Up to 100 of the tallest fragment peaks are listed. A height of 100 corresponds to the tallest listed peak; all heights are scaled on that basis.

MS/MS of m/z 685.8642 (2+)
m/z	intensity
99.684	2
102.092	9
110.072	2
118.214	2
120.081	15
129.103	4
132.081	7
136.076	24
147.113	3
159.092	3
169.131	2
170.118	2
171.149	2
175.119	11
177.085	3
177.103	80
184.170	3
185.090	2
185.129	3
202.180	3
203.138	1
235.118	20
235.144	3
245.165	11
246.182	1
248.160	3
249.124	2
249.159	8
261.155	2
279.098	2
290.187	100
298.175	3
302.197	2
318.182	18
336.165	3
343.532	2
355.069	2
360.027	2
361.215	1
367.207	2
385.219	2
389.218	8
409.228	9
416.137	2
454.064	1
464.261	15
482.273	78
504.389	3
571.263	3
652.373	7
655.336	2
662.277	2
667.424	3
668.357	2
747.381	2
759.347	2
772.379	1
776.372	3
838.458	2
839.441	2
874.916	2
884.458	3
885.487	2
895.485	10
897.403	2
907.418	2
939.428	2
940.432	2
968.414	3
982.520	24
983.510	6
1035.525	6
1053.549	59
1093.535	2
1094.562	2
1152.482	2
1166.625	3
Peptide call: [Carbamidomethyl]-FIASGWGIPHTK - 0.80
Precursor neutral mass: 1369.714 Da
Peak labels:
290.19	a2
177.10	a1
482.27	y4
1053.55	y10
982.52	y9
235.12	internal PH
318.18	b2
120.08	imm F
464.26	y4-H2O
895.49	y8
389.22	b3
652.37	y6
1035.53	y10-H2O
129.10	y1-H2O
248.16	y2
185.13	internal IA
159.09	imm W
1166.63	y11
776.37	b7
336.17	internal PHT
147.11	y1
838.46	y7
110.07	imm H
385.22	y3
367.21	y3-H2O

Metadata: Organism: Verticillium dahliae JR2. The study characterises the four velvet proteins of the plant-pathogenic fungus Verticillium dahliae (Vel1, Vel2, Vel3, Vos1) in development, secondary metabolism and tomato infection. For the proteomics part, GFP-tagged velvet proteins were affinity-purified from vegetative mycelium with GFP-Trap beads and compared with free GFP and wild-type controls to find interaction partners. Proteins were proteolysed with trypsin. Instrument used: Q Exactive HF. The software merged each recognised isotope cluster into one peak at charge 1.